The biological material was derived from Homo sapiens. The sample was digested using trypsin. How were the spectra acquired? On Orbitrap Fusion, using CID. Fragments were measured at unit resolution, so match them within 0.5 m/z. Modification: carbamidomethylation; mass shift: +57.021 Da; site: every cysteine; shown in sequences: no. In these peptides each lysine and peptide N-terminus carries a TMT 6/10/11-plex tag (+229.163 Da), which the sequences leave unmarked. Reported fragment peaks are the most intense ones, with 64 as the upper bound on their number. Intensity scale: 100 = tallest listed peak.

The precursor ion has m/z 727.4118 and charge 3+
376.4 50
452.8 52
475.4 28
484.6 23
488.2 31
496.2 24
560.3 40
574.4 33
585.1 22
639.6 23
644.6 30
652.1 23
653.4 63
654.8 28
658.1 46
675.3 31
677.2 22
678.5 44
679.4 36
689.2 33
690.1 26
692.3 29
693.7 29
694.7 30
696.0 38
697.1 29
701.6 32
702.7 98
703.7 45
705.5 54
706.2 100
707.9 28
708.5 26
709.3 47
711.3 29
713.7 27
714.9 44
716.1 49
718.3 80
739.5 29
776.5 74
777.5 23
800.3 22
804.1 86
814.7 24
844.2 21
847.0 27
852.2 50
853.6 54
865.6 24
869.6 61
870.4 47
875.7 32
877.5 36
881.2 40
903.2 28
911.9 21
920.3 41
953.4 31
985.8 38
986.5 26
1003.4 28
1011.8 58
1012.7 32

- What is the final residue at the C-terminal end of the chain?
  That is lysine (K).

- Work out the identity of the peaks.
  804.1 [b10^2+] | 776.5 [y5] | 653.4 [b7^2+] | 853.6 [b11^2+] | 452.8 [b4^2+] | 376.4 [y1] | 560.3 [b6^2+] | 574.4 [y3] | 875.7 [y6] | 644.6 [b7-H2O^2+] | 475.4 [y2] | 903.2 [b12^2+] | 777.5 [y5 iso1]

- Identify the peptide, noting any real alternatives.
  KDSDQSWVSDVVK
Confidence: 99%